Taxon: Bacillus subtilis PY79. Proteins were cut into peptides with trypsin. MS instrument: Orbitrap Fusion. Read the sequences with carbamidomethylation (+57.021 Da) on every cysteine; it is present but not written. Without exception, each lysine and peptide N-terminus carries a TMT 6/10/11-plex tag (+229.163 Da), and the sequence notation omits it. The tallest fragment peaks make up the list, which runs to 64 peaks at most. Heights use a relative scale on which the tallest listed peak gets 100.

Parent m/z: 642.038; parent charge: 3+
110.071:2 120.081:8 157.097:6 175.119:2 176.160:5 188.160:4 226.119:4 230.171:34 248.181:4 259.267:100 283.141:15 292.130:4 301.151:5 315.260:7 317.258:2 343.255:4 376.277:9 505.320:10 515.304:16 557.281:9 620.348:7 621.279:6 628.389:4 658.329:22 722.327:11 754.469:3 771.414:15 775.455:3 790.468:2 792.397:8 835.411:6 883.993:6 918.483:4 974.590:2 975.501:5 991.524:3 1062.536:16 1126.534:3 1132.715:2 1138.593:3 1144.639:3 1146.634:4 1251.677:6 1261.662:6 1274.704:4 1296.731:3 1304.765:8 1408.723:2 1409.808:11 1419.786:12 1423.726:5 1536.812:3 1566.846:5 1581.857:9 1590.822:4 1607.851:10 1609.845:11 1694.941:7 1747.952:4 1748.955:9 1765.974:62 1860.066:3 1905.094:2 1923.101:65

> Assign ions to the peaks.
mz,ion
376.28,y1 +K
505.32,y2 +E
620.35,y3 +D
792.40,y5 +GD
1296.73,y7 +FK
1409.81,y8 +L
1581.86,y10 +GD
343.26,b1 +I
515.30,b3 +GD
628.39,b4 +L
775.46,b5 +F
1132.72,b6 +K
1304.77,b8 +GD
1419.79,b9 +D
315.26,a1
120.08,F immonium
230.17,tag ion

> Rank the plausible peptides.
1) IGDLFKGDDEK - confident, 99%

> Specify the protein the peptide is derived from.
Bacillibactin exporter (ymfD, O31762), residues 120 to 130.

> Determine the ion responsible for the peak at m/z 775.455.
Ion b5 is the peak at m/z 775.455: the first 5 residues (IGDLF), charge 1+.